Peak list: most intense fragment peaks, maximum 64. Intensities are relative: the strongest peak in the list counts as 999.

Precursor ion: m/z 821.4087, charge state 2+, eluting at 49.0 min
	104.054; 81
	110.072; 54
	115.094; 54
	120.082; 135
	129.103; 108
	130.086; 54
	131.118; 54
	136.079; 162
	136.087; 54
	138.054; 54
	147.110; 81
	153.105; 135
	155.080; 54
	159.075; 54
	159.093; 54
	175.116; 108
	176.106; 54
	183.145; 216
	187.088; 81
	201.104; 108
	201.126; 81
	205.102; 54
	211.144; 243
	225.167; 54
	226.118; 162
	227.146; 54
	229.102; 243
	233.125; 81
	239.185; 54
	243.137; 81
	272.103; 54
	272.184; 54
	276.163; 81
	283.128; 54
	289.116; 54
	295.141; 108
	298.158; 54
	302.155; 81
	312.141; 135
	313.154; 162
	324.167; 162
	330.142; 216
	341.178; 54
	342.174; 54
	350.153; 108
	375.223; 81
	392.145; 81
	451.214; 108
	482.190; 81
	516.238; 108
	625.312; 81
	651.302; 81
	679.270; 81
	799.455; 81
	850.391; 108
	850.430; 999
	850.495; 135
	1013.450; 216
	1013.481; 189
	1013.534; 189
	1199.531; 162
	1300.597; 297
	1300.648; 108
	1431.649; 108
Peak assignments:
- y(1), 147.110
- y(3), 375.223
- y(5), 625.312
- y(7), 850.430
- y(8), 1013.481
- y(10), 1300.597
- y(11), 1431.649
- b(2), 211.144
- b(3), 342.174
- y(1)-NH3, 130.086
- b(3)-H2O, 324.167
- a(2), 183.145
- internal PMT, 330.142
- immonium M, 104.054
- immonium W, 159.093
Matches:
- LPMTWYPQSYVEK - secure
Elemental formula: C78H112N16O21S
Calculated mass: 1640.7909 Da
Precursor mass error: +7.3 ppm
Explained intensity: 38%
Bond coverage: 7 of 12
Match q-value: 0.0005

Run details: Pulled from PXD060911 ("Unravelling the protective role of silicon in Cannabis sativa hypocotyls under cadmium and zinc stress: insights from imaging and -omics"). The sample derives from Cannabis sativa. The study asks how cadmium and zinc stress affect bast fibre formation in young hemp hypocotyls, and whether silicon protects against them. Plants were grown as control, silicon alone, cadmium, cadmium plus silicon, zinc, and zinc plus silicon, with 4 biological replicates each. Hypocotyl cell wall proteins were extracted in fractions and analysed by proteomics alongside microscopy. About 50 mg hypocotyl lysed (PreOmics iST), homogenized, sequentially extracted into 3 cell wall protein fractions, Bradford quantified, 50 µg digested (iST); nanoLC (Eksigent NanoLC-425) coupled to TripleTOF 6600+. Recorded for this sample: material: hypocotyl; treatment: cadmium + silicon. The proteins had been digested by trypsin. Instrument: TripleTOF 6600, CID.